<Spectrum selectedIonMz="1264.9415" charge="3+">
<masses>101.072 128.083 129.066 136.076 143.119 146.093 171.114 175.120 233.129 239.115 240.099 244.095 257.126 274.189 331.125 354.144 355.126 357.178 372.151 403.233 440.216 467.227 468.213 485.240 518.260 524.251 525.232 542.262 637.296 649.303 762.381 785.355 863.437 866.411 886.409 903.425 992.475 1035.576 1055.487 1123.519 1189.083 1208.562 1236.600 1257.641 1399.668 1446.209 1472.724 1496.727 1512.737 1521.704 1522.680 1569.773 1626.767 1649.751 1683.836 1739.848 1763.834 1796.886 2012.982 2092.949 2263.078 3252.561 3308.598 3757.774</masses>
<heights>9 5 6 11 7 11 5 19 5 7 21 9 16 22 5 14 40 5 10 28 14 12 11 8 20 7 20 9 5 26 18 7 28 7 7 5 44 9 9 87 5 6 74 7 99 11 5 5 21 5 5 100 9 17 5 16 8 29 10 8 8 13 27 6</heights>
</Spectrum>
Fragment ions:
y1: 175.120
y2: 274.189
y3: 403.233
y4: 518.260
y5: 649.303
y6: 762.381
y7: 863.437
y8: 992.475
y9: 1123.519
y10: 1236.600
y11: 1399.668
y12: 1512.737
y13: 1569.773
y16: 1796.886
y18: 2012.982
y30: 3308.598
b2: 257.126
b3: 372.151
b4: 485.240
b5: 542.262
b8: 903.425
b2-H2O: 239.115
b2-NH3: 240.099
b3-H2O: 354.144
b3-NH3: 355.126
b4-H2O: 467.227
b4-NH3: 468.213
b5-H2O: 524.251
b5-NH3: 525.232
b7-NH3: 785.355
b8-NH3: 886.409
b14-H2O: 1521.704
b14-NH3: 1522.680
b15-H2O: 1649.751
b16-NH3: 1763.834
b20-H2O: 2092.949
b22-H2O: 2263.078
b23-NH3 2+: 1189.083
a1: 101.072
int(LG-CO): 143.119
int(LG): 171.114
int(QD): 244.095
int(SEGG): 331.125
int(QDL): 357.178
int(PSHTVD): 637.296
Imm-Y: 136.076
Proposed peptides: {"QQDLGPYTPSHTVDQLSEGGLGLYLMETLMDEVR": "99%"}
Explained intensity: 87%; Bonds covered: 20 of 33; Protein match: Serine-protein kinase RsbW (rsbW, P17904); Position in protein: 95-128; Organism: Bacillus subtilis; Neutral mass: 3791.803 Da

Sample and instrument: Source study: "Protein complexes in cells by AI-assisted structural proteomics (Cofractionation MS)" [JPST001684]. Sample source (organism): Bacillus subtilis subsp. subtilis str. 168. Enzyme used for proteolysis: trypsin. Mass spectrometer used: Q Exactive.